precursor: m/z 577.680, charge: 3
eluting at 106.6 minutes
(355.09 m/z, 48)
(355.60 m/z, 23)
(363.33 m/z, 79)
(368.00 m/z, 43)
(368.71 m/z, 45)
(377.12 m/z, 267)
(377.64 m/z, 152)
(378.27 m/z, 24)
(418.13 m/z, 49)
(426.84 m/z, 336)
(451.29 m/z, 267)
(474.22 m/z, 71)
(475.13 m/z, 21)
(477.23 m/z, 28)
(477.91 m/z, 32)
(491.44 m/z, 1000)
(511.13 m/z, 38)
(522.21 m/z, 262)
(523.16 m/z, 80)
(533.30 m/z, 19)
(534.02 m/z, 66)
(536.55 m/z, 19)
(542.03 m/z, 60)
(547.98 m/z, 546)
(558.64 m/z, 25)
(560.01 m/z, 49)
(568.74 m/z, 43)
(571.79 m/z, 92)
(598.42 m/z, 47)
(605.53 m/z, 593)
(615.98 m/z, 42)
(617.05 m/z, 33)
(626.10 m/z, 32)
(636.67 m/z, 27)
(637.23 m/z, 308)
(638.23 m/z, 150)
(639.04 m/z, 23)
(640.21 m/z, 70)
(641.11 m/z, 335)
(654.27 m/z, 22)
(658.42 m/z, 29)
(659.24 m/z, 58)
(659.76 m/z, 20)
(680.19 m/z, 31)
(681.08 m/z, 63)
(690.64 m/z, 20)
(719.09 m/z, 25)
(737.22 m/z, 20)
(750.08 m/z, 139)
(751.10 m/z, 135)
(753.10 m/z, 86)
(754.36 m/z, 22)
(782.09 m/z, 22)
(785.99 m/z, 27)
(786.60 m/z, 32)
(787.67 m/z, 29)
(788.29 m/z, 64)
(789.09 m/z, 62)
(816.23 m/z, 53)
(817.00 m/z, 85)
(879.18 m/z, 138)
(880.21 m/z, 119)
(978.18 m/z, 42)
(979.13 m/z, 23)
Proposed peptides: {"(tmtpro)-LPTHVEIDAK(tmtpro)": 0.99}
Mods: a TMTpro tag on the N-terminus and a TMTpro tag on K10 | Elemental formula: C66[13C]14H133N15[15N]4O22 | Measured neutral mass: 1730.018 Da | Order not fixed by the main ion series: P2-H4
Peaks accounted for: 451.29 = y1 | 522.21 = y2 | 637.23 = y3 | 750.08 = y4 | 879.18 = y5 | 418.13 = b1 | 753.10 = b4 | 377.12 = b4 2+ | 426.84 = b5 2+ | 491.44 = b6 2+ | 547.98 = b7 2+ | 605.53 = b8 2+ | 641.11 = b9 2+ | 571.79 = parent-H2O 3+ | 523.16 = y2 iso1 | 638.23 = y3 iso1

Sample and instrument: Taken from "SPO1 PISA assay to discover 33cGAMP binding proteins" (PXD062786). Sample species: Bacillus phage SPO1. The sample: material: phage-infected cell lysate; extract: soluble protein after heat treatment (PISA); multiplexed conditions: buffer control, 3′3′-cGAMP 200 µM, 3′3′-cGG 200 µM; heat gradient 48–58 °C. Protease for the digest: trypsin. Instrument = Orbitrap Eclipse; fragmentation = CID. Expect fragment mass errors of up to 0.5 m/z.